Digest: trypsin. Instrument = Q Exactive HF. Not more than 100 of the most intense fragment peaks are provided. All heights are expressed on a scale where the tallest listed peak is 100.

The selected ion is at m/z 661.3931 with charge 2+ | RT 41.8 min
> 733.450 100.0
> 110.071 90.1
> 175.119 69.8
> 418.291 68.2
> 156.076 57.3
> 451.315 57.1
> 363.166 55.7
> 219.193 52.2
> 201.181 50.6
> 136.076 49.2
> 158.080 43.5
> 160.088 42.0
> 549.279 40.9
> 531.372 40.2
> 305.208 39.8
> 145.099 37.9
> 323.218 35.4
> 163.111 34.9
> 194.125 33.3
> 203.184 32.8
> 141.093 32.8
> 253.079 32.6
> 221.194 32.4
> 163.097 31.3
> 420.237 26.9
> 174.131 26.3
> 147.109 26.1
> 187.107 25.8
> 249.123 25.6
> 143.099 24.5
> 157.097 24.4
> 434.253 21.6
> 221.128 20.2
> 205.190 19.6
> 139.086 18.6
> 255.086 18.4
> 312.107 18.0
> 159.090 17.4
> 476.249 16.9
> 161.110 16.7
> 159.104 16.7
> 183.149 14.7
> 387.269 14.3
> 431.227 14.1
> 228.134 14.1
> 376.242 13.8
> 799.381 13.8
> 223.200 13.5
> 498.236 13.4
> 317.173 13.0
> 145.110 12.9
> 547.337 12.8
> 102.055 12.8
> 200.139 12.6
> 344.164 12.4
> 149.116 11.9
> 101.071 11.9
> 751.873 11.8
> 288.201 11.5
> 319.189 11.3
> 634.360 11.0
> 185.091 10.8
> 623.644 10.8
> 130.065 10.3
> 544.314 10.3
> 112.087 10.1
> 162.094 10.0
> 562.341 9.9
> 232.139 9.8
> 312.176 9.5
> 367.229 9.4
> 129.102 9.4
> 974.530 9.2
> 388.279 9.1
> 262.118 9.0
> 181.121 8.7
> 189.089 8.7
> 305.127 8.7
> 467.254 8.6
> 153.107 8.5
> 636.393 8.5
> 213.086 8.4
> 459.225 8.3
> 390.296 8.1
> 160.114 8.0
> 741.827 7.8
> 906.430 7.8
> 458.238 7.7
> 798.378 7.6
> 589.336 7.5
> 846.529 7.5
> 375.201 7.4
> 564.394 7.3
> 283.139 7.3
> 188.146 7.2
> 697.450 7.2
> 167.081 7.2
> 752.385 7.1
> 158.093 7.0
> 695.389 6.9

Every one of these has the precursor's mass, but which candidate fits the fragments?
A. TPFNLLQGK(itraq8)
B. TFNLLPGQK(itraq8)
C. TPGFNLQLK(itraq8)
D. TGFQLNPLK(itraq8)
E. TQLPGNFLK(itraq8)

B: TFNLLPGQK(itraq8). Number of matched b and y ions: 3 for A, 9 for B, 3 for C, 2 for D and 2 for E.

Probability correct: 99%
Annotation:
m/z 101.071: immonium Q
m/z 221.128: a2
m/z 249.123: b2
m/z 363.166: b3
m/z 367.229: y4++
m/z 451.315: y1
m/z 458.238: b4-H2O
m/z 459.225: b4-NH3
m/z 476.249: b4
m/z 589.336: b5
m/z 636.393: y3
m/z 733.450: y4
m/z 846.529: y5